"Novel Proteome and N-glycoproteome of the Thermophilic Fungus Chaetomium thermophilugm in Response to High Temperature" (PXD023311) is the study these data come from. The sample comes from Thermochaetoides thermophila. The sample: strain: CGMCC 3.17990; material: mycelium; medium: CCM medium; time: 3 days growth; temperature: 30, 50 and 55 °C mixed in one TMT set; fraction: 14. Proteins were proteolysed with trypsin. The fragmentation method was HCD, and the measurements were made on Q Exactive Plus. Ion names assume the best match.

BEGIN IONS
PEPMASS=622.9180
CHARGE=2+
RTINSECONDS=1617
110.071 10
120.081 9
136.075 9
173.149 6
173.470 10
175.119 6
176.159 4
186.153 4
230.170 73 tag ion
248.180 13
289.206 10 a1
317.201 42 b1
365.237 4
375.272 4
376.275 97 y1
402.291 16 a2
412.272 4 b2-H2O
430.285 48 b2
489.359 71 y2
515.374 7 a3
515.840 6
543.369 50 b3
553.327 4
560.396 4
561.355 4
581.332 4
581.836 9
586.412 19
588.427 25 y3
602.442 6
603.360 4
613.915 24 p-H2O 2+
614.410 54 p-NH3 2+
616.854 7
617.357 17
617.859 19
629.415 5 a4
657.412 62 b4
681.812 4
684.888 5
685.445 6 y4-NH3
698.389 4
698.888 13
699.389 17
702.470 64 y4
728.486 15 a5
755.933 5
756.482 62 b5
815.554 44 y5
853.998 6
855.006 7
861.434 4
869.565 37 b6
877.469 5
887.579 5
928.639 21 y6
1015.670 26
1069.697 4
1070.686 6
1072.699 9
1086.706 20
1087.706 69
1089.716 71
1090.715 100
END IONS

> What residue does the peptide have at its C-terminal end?
K, lysine.

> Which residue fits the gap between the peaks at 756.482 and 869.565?
The gap equals 113.083 and corresponds to leucine or isoleucine (L/I), which has a residue mass of 113.084.

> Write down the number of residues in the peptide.
Length: 7 residues.

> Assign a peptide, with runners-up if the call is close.
[TMT6plex]-SLLNVIK[TMT6plex]
Est. probability: 99%